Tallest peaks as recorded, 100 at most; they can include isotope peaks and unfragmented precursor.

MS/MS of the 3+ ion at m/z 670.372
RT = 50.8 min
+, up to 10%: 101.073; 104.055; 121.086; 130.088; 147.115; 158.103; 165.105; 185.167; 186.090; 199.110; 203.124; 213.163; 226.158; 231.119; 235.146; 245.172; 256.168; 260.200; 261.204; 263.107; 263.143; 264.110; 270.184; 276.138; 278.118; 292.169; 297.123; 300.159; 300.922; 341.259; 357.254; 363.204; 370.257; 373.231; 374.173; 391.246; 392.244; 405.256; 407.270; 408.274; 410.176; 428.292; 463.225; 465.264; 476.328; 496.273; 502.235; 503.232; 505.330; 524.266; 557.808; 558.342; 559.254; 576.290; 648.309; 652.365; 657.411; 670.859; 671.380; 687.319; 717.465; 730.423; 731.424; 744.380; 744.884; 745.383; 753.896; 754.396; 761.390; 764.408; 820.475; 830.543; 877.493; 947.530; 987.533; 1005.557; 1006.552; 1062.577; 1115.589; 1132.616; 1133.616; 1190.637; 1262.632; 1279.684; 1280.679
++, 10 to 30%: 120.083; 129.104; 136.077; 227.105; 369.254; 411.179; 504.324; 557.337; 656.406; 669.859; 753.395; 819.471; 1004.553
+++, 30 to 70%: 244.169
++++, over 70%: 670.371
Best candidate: YKVIPEFQGQYVEALPK (prob. 99%)
Elemental formula: C96H145N21O26 | Calculated monoisotopic mass: 2008.0670 Da | Matched intensity: 73% | Backbone bonds with an ion: 13 of 16 | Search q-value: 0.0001 | Stretches of unproven order: Y1-K2, V3-I4, P5-E6
Annotated peaks:
* 147.115 = y_1
* 244.169 = y_2
* 357.254 = y_3
* 428.292 = y_4
* 557.337 = y_5
* 656.406 = y_6
* 819.471 = y_7
* 947.530 = y_8
* 1004.553 = y_9
* 1132.616 = y_10
* 1279.684 = y_11
* 753.395 = y_13++
* 292.169 = b_2
* 504.324 = b_4
* 730.423 = b_6
* 877.493 = b_7
* 1062.577 = b_9
* 1190.637 = b_10
* 129.104 = y_1-H2O
* 130.088 = y_1-NH3
* 226.158 = y_2-H2O
* 465.264 = y_8-H2O++
* 1115.589 = y_10-NH3
* 557.808 = y_10-H2O++
* 744.884 = y_13-NH3++
* 373.231 = b_3-H2O
* 476.328 = a_4
* 670.371 = precursor+++
* 185.167 = internal VI-CO
* 186.090 = internal QG
* 199.110 = internal PE-CO
* 213.163 = internal VI
* 227.105 = internal PE
* 235.146 = internal YV-CO
* 263.143 = internal YV
* 276.138 = internal FQ
* 300.159 = internal VEA
* 341.259 = internal KVI
* 374.173 = internal PEF
* 463.225 = internal YVEA
* 502.235 = internal PEFQ
* 687.319 = internal PEFQGQ
* 101.073 = Imm-Q
* 120.083 = Imm-F
* 136.077 = Imm-Y
* 121.086 = Imm-F isotope
* 245.172 = y_2 isotope
* 505.330 = b_4 isotope
* 558.342 = y_5 isotope
* 657.411 = y_6 isotope
* 731.424 = b_6 isotope
* 745.383 = y_13-NH3++ isotope
* 753.896 = y_13++ isotope
* 754.396 = y_13++ 2nd isotope
* 820.475 = y_7 isotope
* 1005.557 = y_9 isotope
* 1006.552 = y_9 2nd isotope
* 1133.616 = y_10 isotope
* 1280.679 = y_11 isotope

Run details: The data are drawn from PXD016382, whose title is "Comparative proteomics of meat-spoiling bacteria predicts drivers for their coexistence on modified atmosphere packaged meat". Recorded for this sample: material: bacterial cells; medium: meat simulation medium; time: exponential growth phase. The sample was digested using trypsin. Acquisition details: instrument Q Exactive HF-X, fragmentation HCD.